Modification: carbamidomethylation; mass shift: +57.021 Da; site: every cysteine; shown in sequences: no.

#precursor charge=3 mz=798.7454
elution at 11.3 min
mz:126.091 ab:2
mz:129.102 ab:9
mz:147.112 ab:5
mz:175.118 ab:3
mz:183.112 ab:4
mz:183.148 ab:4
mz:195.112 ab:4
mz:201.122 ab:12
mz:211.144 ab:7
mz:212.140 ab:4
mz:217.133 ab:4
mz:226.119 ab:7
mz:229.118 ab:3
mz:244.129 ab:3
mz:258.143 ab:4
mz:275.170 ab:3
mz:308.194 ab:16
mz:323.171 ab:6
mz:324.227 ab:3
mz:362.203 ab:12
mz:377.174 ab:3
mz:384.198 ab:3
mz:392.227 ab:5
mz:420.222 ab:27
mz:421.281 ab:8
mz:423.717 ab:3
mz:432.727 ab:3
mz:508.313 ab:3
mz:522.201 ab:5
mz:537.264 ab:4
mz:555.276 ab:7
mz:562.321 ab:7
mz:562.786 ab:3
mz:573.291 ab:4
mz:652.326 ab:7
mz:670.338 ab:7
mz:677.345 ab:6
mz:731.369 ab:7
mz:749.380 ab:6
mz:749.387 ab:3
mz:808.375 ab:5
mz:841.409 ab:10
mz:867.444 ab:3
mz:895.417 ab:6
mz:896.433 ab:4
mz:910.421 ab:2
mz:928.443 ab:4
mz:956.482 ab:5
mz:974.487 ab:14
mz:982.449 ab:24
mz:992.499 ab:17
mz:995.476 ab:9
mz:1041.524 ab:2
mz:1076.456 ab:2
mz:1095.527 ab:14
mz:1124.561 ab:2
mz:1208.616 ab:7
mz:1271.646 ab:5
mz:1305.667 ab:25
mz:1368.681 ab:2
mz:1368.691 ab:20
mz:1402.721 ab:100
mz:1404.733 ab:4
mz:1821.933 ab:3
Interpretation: EVDKTPPPQPPLISSMDSISQK
Estimated confidence: confident, 99%
Also possible: -
Modified residues: none; Formula: C104H172N26O36S; Mass error: -0.2 ppm; Explained intensity: 77%; Bond coverage: 17 of 21; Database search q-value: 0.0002; Stretches of unproven order: E1-V2, D3-T5, S18-I19
What each peak is:
129.102 → y(1)-H2O
147.112 → y(1)
183.148 → internal PL-CO
195.112 → internal PP
201.122 → a(2)
211.144 → internal PL
226.119 → internal PQ
229.118 → b(2)
244.129 → internal DK
258.143 → y(2)-NH3
275.170 → y(2)
308.194 → internal PPL
323.171 → internal PPQ
324.227 → internal PLI
362.203 → y(3)
384.198 → b(7)++
420.222 → internal PPPQ
421.281 → internal PPLI
423.717 → b(8)-H2O++
432.727 → b(8)++
508.313 → internal PPLIS
555.276 → b(5)-H2O
562.321 → y(5)
573.291 → b(5)
652.326 → b(6)-H2O
670.338 → b(6)
677.345 → y(6)
749.380 → b(7)-H2O
808.375 → y(7)
895.417 → y(8)
974.487 → b(9)-H2O
982.449 → y(9)
992.499 → b(9)
1095.527 → y(10)
1124.561 → b(21)++
1208.616 → y(11)
1305.667 → y(12)
1402.721 → y(13)
1821.933 → y(17)

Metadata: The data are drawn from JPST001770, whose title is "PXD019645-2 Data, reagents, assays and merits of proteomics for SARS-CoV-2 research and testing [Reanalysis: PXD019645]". The digest was prepared with trypsin. The mass spectrometer used for acquisition was Orbitrap Fusion Lumos.